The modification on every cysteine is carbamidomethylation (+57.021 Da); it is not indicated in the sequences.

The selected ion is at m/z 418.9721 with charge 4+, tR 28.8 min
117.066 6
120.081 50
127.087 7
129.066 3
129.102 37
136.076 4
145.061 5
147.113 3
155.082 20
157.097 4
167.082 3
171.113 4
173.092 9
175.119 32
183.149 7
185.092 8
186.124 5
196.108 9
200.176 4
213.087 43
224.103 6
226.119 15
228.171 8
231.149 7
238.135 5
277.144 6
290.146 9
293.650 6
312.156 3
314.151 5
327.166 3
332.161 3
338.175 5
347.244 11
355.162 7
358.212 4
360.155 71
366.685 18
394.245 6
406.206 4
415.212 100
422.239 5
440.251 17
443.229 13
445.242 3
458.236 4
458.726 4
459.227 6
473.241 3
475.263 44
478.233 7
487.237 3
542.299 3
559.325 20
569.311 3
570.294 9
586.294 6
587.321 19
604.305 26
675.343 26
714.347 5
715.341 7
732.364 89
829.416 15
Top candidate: KVPDFLGSPGAEGKDR
Posterior probability: 99%
Modifications: none
Precursor error: +0.8 ppm
Intensity explained: 85%
Neutral mass: 1671.859 Da
Ion assignments:
internal GS-CO 117.066
Imm-F 120.081
internal PG-CO 127.087
internal GA 129.066
internal GS 145.061
internal PG 155.082
internal SP-CO 157.097
internal SP-H2O 167.082
internal LG 171.113
y_1+ 175.119
internal SP 185.092
internal GK 186.124
a_2+ 200.176
internal PD 213.087
internal PGA 226.119
b_2+ 228.171
y_4++ 238.135
y_8+++ 277.144
y_2+ 290.146
y_5-H2O++ 293.650
internal VPD 312.156
y_6++ 338.175
internal PGAE 355.162
internal PDF 360.155
y_7++ 366.685
y_8-H2O++ 406.206
y_8++ 415.212
b_4-H2O+ 422.239
b_4+ 440.251
y_4-NH3+ 458.236
y_9++ 458.726
internal VPDF 459.227
internal PDFL 473.241
y_4+ 475.263
y_10-H2O++ 478.233
y_10++ 487.237
a_5+ 559.325
b_5-H2O+ 569.311
b_5-NH3+ 570.294
y_5-H2O+ 586.294
b_5+ 587.321
y_5+ 604.305
y_6+ 675.343
y_7-H2O+ 714.347
y_7-NH3+ 715.341
y_7+ 732.364
y_8+ 829.416

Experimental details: Sample conditions: run type: standard. Fragmentation | HCD. Sample: chemically synthesised peptides.